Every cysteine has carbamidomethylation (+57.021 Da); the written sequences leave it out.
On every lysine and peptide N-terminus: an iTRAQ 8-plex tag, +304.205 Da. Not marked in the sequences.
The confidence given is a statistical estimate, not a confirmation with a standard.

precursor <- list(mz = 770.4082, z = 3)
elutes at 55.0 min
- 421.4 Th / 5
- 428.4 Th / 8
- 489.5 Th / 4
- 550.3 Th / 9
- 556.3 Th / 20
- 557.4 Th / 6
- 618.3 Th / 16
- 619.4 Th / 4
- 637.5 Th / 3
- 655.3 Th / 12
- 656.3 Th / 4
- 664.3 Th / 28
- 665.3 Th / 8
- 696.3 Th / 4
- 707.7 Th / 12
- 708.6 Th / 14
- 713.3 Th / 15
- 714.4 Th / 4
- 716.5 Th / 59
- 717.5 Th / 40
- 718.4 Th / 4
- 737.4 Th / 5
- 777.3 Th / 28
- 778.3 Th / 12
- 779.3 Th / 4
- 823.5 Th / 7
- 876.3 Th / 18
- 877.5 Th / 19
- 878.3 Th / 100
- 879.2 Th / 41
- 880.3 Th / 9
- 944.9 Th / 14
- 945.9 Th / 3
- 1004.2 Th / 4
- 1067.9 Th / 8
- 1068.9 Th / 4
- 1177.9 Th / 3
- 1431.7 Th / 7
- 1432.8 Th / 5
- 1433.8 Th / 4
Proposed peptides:
#1 ALEFIPSDQQVINEM[+15.9949]VR	0.99
Modified residues: oxidation on M15
Molecular formula: C94[13C]7H165N26[15N]O32S
Monoisotopic mass: 2308.2040 Da
Matched intensity: 68%
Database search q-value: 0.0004
From protein: Pumilio homolog 1 (Pum1, A6ISP6)
Residues: 942-958
Measured neutral mass: 2308.203 Da
Order not fixed by the main ion series: A1-L2, F4-I5, P6-Q10, M15-V16
Fragment ions:
m/z 421.4: y_3
m/z 550.3: y_4
m/z 664.3: y_5
m/z 777.3: y_6
m/z 876.3: y_7
m/z 1431.7: y_12
m/z 716.5: y_12++
m/z 489.5: b_2
m/z 618.3: b_3
m/z 878.3: b_5
m/z 823.5: b_12++
m/z 944.9: b_14++
m/z 1067.9: b_16++
m/z 708.6: b_10-H2O++
m/z 737.4: a_4
m/z 619.4: b_3 isotope
m/z 665.3: y_5 isotope
m/z 778.3: y_6 isotope
m/z 879.2: b_5 isotope
m/z 1432.8: y_12 isotope

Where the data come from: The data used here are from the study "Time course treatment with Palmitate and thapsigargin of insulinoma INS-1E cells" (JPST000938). Sample from Rattus rattus. Sample conditions: material: INS-1E insulinoma cells; strain: INS-1E. Digested with trypsin. Fragmentation was carried out by CID, with LTQ Orbitrap Velos as the instrument. Low-resolution MS/MS; allow 0.5 m/z on fragment masses.